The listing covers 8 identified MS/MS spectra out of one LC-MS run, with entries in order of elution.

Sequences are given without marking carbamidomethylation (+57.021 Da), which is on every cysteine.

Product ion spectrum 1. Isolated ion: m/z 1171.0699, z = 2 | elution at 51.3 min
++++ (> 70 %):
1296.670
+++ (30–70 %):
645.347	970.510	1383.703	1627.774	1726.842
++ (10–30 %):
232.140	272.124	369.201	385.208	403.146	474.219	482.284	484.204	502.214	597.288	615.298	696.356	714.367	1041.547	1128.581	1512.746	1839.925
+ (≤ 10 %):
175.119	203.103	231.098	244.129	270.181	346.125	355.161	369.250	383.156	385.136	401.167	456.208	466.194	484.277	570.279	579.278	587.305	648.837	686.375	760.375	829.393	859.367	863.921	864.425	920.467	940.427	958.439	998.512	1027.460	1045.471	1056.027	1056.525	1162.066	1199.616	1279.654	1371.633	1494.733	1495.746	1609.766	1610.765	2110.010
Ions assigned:
- y1 +R, 175.119
- y2 +G, 232.140
- y3 +H, 369.201
- y4 +L, 482.284
- y5 +Y, 645.347
- y6 +D, 760.375
- y8 +PL, 970.510
- y9 +A, 1041.547
- y10 +S, 1128.581
- y11 +A, 1199.616
- y12 +P, 1296.670
- y12^2, 648.837
- y13 +S, 1383.703
- y14 +E, 1512.746
- y15 +D, 1627.774
- y16 +V, 1726.842
- y16^2, 863.921
- y17 +L, 1839.925
- y17^2, 920.467
- y19^2 +GV, 998.512
- y20^2 +D, 1056.027
- b2 +TE, 231.098
- b3 +D, 346.125
- b4 +G, 403.146
- b5 +V, 502.214
- b6 +L, 615.298
- b7 +V, 714.367
- b8 +D, 829.393
- b9 +E, 958.439
- b10 +S, 1045.471
- b14, 1371.633
- b20, 2110.010
- y12-NH3, 1279.654
- y14-H2O, 1494.733
- y15-H2O, 1609.766
- b4-H2O, 385.136
- b5-H2O, 484.204
- b6-H2O, 597.288
- b7-H2O, 696.356
- b9-H2O, 940.427
- b10-H2O, 1027.460
- a2, 203.103
- a5, 474.219
- a6, 587.305
- a7, 686.375
- precursor-H2O^2, 1162.066
- internal-GVL, 270.181
- internal-DGV, 272.124
- internal-GVLV, 369.250
- internal-DGVL, 385.208
- internal-EDGV, 401.167
- y16^2 13C, 864.425
- y20^2 13C, 1056.525
- y14-H2O 13C, 1495.746
- y15-H2O 13C, 1610.765
Rank 1: TEDGVLVDESPASAPLDYLHGR (99%)
Organism: Photorhabdus laumondii

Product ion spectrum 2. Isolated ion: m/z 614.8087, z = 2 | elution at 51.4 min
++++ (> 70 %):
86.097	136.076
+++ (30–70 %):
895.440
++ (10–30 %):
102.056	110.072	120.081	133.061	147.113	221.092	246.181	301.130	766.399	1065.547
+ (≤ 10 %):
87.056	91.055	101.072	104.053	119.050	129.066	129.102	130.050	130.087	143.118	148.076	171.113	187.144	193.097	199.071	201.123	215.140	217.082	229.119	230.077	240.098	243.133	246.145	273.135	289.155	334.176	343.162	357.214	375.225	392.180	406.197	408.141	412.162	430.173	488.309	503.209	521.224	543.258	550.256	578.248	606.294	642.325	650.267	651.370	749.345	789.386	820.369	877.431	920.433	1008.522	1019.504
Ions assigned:
- y1 +K, 147.113
- y2 +V, 246.181
- y3 +E, 375.225
- y4 +L, 488.309
- y5 +Y, 651.370
- y6 +D, 766.399
- y7 +E, 895.440
- y8 +I, 1008.522
- y9 +G, 1065.547
- b2 +YG, 221.092
- b3 +I, 334.176
- b5 +ED, 578.248
- y1-H2O, 129.102
- y1-NH3, 130.087
- y3-H2O, 357.214
- y7-H2O, 877.431
- a2, 193.097
- a5, 550.256
- precursor-NH3^2, 606.294
- internal-GI-CO, 143.118
- internal-GI, 171.113
- internal-EV-CO, 201.123
- internal-IE-CO, 215.140
- internal-EV, 229.119
- internal-IE, 243.133
- internal-DYL, 392.180
- internal-YLE, 406.197
- internal-EDY, 408.141
- internal-IEDY, 521.224
- immonium L/I, 86.097
- immonium E, 102.056
- immonium Y, 136.076
Rank 1: YGIEDYLEVK (99%)
Organism: Photorhabdus laumondii

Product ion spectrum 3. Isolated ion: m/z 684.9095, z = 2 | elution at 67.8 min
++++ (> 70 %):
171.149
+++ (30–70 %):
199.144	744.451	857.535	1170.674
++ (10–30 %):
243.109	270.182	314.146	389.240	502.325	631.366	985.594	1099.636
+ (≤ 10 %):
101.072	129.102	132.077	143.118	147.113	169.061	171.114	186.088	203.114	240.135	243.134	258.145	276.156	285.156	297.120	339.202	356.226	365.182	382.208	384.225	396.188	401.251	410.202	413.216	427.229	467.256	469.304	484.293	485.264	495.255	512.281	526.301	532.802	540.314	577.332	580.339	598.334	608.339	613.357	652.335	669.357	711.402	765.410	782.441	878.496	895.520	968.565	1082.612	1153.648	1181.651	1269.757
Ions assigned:
- y1 +K, 147.113
- y2 +E, 276.156
- y3 +L, 389.240
- y4 +L, 502.325
- y5 +E, 631.366
- y6 +I, 744.451
- y7 +I, 857.535
- y8 +Q, 985.594
- y9 +N, 1099.636
- y10 +A, 1170.674
- b2 +VV, 199.144
- b3 +A, 270.182
- b4 +N, 384.225
- b5 +Q, 512.281
- y1-H2O, 129.102
- y2-H2O, 258.145
- y5-H2O, 613.357
- y8-NH3, 968.565
- y8-H2O^2, 484.293
- y9-NH3, 1082.612
- y10-NH3, 1153.648
- y10-NH3^2, 577.332
- b5-NH3, 495.255
- b6-NH3, 608.339
- a2, 171.149
- a4, 356.226
- internal-VA-CO, 143.118
- internal-VA, 171.114
- internal-AN, 186.088
- internal-NQ, 243.109
- internal-IE, 243.134
- internal-VAN, 285.156
- internal-ANQ, 314.146
- internal-VANQ, 413.216
- internal-ANQI, 427.229
- internal-IIEL, 469.304
- internal-ELLE, 485.264
- immonium Q, 101.072
Rank 1: VVANQIIELLEK (99%)
Organism: Photorhabdus laumondii

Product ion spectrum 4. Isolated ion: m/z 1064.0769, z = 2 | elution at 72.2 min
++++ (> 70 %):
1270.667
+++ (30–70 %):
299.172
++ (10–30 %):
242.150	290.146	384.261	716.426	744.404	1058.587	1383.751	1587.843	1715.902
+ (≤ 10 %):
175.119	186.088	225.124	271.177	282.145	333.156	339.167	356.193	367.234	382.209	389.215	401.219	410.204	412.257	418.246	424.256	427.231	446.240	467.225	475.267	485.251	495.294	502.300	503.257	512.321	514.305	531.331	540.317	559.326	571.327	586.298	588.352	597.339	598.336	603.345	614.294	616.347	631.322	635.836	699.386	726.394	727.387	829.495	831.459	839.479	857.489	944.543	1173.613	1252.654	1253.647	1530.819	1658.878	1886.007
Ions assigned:
- y1 +R, 175.119
- y2 +D, 290.146
- y3 +V, 389.215
- y4 +L, 502.300
- y5 +T, 603.345
- y6 +L, 716.426
- y7 +D, 831.459
- y8 +L, 944.543
- y9 +N, 1058.587
- y10 +D, 1173.613
- y11 +P, 1270.667
- y11^2, 635.836
- y12 +I, 1383.751
- y13 +F, 1530.819
- y14 +G, 1587.843
- y15 +A, 1658.878
- y16 +G, 1715.902
- y18 +GI, 1886.007
- b2 +IQ, 242.150
- b3 +G, 299.172
- b4 +I, 412.257
- b6 +GA, 540.317
- b7 +G, 597.339
- b8 +F, 744.404
- b9 +I, 857.489
- y11-H2O, 1252.654
- y11-NH3, 1253.647
- b2-NH3, 225.124
- b3-NH3, 282.145
- b8-H2O, 726.394
- b9-H2O, 839.479
- a3, 271.177
- a4, 384.261
- a6, 512.321
- a9, 829.495
- internal-QG, 186.088
- internal-GAGF, 333.156
- internal-QGIG, 356.193
- b8-H2O 13C, 727.387
Rank 1: IQGIGAGFIPDNLDLTLVDR (99%)
Organism: Photorhabdus laumondii

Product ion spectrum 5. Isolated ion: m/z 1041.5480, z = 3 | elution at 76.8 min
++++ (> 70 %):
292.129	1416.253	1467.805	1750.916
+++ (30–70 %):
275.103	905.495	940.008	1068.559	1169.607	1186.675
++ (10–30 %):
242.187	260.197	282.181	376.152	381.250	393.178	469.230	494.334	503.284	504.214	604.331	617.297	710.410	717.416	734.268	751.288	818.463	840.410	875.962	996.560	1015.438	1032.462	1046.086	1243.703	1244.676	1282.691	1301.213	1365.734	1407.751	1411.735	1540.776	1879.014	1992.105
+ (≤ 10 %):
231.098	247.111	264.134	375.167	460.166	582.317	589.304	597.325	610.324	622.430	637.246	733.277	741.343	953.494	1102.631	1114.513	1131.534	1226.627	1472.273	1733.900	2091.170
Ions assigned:
- y2 +LK, 260.197
- y4 +NE, 503.284
- y5 +T, 604.331
- y6 +L, 717.416
- y7 +T, 818.463
- y8 +S, 905.495
- y9 +Y, 1068.559
- y10 +T, 1169.607
- y11 +I, 1282.691
- y12 +E, 1411.735
- y13 +E, 1540.776
- y15 +PI, 1750.916
- y15^2, 875.962
- y16 +K, 1879.014
- y16^2, 940.008
- y17 +I, 1992.105
- y18 +V, 2091.170
- y18^2, 1046.086
- y19^2 +L, 1102.631
- y21^2 +PA, 1186.675
- y22^2 +N, 1243.703
- y23^2 +D, 1301.213
- y24^2 +E, 1365.734
- y25^2 +T, 1416.253
- b2 +YQ, 292.129
- b3 +T, 393.178
- b5 +ED, 637.246
- b6 +N, 751.288
- b9 +PAL, 1032.462
- b10 +V, 1131.534
- y2-H2O, 242.187
- y15-NH3, 1733.900
- y25-NH3^2, 1407.751
- b2-NH3, 275.103
- b3-H2O, 375.167
- b3-NH3, 376.152
- b4-H2O, 504.214
- b6-H2O, 733.277
- b6-NH3, 734.268
- b9-NH3, 1015.438
- b10-NH3, 1114.513
- a2, 264.134
- internal-TE, 231.098
- internal-PAL, 282.181
- internal-PALV, 381.250
- internal-TEDN, 460.166
- internal-PIEE, 469.230
- internal-PALVI, 494.334
- internal-PIEEI, 582.317
- internal-PALVIK, 622.430
Rank 1: YQTEDNPALVIKPIEEITYSTLTNELK (99%)
Organism: Photorhabdus laumondii

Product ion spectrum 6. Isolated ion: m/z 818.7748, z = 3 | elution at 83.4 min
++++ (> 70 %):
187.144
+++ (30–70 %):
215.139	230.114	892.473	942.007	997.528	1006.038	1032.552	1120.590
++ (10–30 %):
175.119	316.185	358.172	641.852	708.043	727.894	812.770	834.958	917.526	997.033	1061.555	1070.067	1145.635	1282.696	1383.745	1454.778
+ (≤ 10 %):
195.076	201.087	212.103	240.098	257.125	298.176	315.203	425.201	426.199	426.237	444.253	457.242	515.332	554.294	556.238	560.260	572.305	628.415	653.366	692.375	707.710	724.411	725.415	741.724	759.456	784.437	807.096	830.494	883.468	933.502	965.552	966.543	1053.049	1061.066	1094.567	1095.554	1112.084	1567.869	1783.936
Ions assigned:
- y1 +R, 175.119
- y4 +NLL, 515.332
- y5 +L, 628.415
- y6 +M, 759.456
- y7 +A, 830.494
- y8 +S, 917.526
- y9 +D, 1032.552
- y10 +L, 1145.635
- y11 +H, 1282.696
- y11^2, 641.852
- y12 +T, 1383.745
- y12^2, 692.375
- y13 +A, 1454.778
- y13^2, 727.894
- y14 +I, 1567.869
- y14^2, 784.437
- y15^2 +T, 834.958
- y16 +D, 1783.936
- y16^2, 892.473
- y17^2 +V, 942.007
- y18^2 +Q, 1006.038
- y19^2 +Q, 1070.067
- y20^2 +T, 1120.590
- b2 +TL, 215.139
- b3 +T, 316.185
- b5 +QQ, 572.305
- y16-H2O^2, 883.468
- y17-NH3^2, 933.502
- y18-H2O^2, 997.033
- y18-NH3^2, 997.528
- y19-H2O^2, 1061.066
- y19-NH3^2, 1061.555
- y20-NH3^2, 1112.084
- b3-H2O, 298.176
- b4-H2O, 426.237
- b5-H2O, 554.294
- b6-H2O, 653.366
- a2, 187.144
- precursor-H2O^3, 812.770
- internal-TQ-H2O, 212.103
- internal-TQ, 230.114
- internal-QQ, 257.125
- internal-TQQ, 358.172
- internal-TQQV, 457.242
Rank 1: TLTQQVDTIATHLDSAMLNLLR (99%)
Organism: Photorhabdus laumondii

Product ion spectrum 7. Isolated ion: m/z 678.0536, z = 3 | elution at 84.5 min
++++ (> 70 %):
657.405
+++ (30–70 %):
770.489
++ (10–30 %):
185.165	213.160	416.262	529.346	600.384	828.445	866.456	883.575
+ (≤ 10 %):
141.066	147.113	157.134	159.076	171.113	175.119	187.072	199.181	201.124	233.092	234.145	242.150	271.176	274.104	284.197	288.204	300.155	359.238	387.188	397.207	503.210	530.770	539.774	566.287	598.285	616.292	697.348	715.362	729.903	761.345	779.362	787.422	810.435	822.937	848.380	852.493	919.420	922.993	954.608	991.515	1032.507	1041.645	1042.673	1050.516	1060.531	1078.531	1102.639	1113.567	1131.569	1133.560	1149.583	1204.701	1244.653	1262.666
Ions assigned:
- y1 +R, 175.119
- y2 +L, 288.204
- y3 +A, 359.238
- y4 +G, 416.262
- y5 +I, 529.346
- y6 +A, 600.384
- y7 +G, 657.405
- y8 +I, 770.489
- y9 +I, 883.575
- y10 +A, 954.608
- y11 +S, 1041.645
- y12 +Y, 1204.701
- b2 +VI, 213.160
- b3 +A, 284.197
- b8, 715.362
- b9 +I, 828.445
- b10 +Y, 991.515
- b11 +S, 1078.531
- b12 +A, 1149.583
- b13 +I, 1262.666
- y2-NH3, 271.176
- b8-H2O, 697.348
- b9-H2O, 810.435
- b11-H2O, 1060.531
- b12-H2O, 1131.569
- b13-H2O, 1244.653
- a2, 185.165
- internal-GT-H2O, 141.066
- internal-GT, 159.076
- internal-IG, 171.113
- internal-IAG, 242.150
- internal-GTD, 274.104
- internal-GTDI, 387.188
Rank 1: VIAGTGTDIYSAIIGAIGALR (99%)
Organism: Photorhabdus laumondii

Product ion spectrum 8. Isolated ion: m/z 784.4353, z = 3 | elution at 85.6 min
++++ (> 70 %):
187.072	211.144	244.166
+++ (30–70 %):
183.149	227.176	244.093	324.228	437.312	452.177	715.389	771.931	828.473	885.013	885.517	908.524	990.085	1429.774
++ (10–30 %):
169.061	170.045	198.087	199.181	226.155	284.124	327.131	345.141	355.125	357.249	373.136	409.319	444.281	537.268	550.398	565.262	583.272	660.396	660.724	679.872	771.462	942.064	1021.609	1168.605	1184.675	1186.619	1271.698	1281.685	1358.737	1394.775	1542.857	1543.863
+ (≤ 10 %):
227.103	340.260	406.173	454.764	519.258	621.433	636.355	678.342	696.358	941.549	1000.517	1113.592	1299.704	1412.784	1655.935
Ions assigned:
- y2 +PK, 244.166
- y3 +L, 357.249
- y4 +S, 444.281
- y7 +DIV, 771.462
- y8 +H, 908.524
- y8^2, 454.764
- y9 +L, 1021.609
- y10 +Y, 1184.675
- y11 +S, 1271.698
- y11^2, 636.355
- y12 +S, 1358.737
- y12^2, 679.872
- y13 +A, 1429.774
- y13^2, 715.389
- y14 +I, 1542.857
- y14^2, 771.931
- y15 +I, 1655.935
- y15^2, 828.473
- y16^2 +I, 885.013
- y17^2 +L, 941.549
- y18^2 +P, 990.085
- b2 +EG, 187.072
- b3 +G, 244.093
- b4 +E, 373.136
- b6 +PL, 583.272
- b7 +I, 696.358
- y2-H2O, 226.155
- b2-H2O, 169.061
- b4-H2O, 355.125
- b5-H2O, 452.177
- b6-H2O, 565.262
- b7-H2O, 678.342
- a4, 345.141
- internal-PL-CO, 183.149
- internal-LI-CO, 199.181
- internal-PL, 211.144
- internal-EP, 227.103
- internal-LI, 227.176
- internal-GEP, 284.124
- internal-PLI, 324.228
- internal-LII, 340.260
- internal-PLII, 437.312
- internal-PLIII, 550.398
- internal-PLIIIA, 621.433
- y16^2 13C, 885.517
- y17^2 13C, 942.064
- y14 13C, 1543.863
Rank 1: EGGEPLIIIASSYLHDIVSLPK (99%)
Organism: Photorhabdus laumondii

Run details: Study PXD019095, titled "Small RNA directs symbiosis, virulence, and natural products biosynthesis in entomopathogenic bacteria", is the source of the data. Species sampled: Photorhabdus laumondii. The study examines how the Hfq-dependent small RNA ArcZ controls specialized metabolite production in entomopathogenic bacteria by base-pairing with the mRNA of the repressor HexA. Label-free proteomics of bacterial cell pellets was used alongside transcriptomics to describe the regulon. Cell pellets lysed in deoxycholate buffer, reduced with TCEP, alkylated with chloroacetamide, trypsin digested, desalted on C18 spin columns; nanoLC C18 30 min gradient on Q Exactive Plus, label-free quantification. Digestion protease: trypsin.